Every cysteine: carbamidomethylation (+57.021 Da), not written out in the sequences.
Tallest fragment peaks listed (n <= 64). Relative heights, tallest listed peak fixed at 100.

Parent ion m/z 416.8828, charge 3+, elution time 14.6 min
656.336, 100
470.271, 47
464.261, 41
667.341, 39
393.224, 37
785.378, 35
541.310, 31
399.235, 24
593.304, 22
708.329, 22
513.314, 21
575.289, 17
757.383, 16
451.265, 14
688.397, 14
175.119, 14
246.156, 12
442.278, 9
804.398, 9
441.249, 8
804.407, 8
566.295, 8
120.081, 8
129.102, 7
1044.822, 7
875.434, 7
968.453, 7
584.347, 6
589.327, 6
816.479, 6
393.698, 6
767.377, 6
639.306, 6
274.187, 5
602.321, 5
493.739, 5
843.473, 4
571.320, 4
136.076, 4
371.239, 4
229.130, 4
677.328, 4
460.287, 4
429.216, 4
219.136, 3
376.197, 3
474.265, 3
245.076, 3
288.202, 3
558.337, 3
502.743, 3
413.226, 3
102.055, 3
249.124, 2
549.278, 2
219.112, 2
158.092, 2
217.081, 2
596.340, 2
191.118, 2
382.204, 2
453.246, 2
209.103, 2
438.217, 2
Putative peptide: RLEAADEAFAR - confident
Modified residues: none
Chemical formula: C53H85N17O18
Intensity explained: 68%
Cleavages seen: 8 of 10
Organism: Chlamydomonas reinhardtii
Neutral mass: 1247.627 Da
Fragment ions: [(102.055, "imm(E)"), (120.081, "imm(F)"), (158.092, "y1-NH3"), (175.119, "y1"), (191.118, "b3-H2O++"), (217.081, "internal DE-CO"), (219.112, "internal AF"), (229.130, "y2-NH3"), (245.076, "internal DE"), (246.156, "y2"), (371.239, "a3"), (376.197, "y3-NH3"), (382.204, "b3-NH3"), (393.224, "y3"), (399.235, "b3"), (442.278, "a4"), (453.246, "b4-NH3"), (464.261, "y4"), (470.271, "b4"), (513.314, "a5"), (541.310, "b5"), (575.289, "y5-H2O"), (593.304, "y5"), (639.306, "b6-NH3"), (656.336, "b6"), (708.329, "y6"), (757.383, "a7"), (785.378, "b7")]

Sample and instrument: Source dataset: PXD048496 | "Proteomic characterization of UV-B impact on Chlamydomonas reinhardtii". organism=Chlamydomonas reinhardtii. The sample: material: cells, membrane-enriched pellet; treatment: control (UV-B blocked); time: 16 h; medium: High Salt Medium. The proteins were cleaved with trypsin. MS/MS acquired on Q Exactive HF.